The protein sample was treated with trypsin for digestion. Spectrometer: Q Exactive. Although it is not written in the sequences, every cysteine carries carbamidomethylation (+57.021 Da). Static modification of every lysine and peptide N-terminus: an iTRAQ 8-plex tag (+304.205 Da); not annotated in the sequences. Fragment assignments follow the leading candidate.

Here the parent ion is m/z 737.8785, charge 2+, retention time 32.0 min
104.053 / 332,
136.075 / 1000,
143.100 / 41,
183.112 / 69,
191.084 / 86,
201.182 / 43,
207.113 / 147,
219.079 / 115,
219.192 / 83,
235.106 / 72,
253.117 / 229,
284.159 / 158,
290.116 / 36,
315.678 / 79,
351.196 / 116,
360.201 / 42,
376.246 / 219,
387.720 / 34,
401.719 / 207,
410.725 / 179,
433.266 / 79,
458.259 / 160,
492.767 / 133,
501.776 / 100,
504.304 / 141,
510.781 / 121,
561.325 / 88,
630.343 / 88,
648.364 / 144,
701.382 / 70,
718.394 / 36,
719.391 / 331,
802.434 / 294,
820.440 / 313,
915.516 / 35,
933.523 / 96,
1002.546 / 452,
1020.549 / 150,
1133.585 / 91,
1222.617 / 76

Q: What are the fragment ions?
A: imm Y 136.08 | b9-H2O 1002.55 | imm M 104.05 | b6 719.39 | b7 820.44 | b7-H2O 802.43 | y2 253.12 | b1 376.25 | b9 1020.55 | b3 504.30 | int. SM 219.08 | b8 933.52 | b10-H2O 1133.59 | b4 561.33 | b5-H2O 630.34 | int. SM-CO 191.08 | b2 433.27 | b11 1222.62 | y2-H2O 235.11 | b6-H2O 701.38 | int. SMA 290.12 | b8-H2O 915.52

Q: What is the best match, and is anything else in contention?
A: AGAGSATLSMAYA
Est. probability: 99%

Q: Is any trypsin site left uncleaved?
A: No site was missed.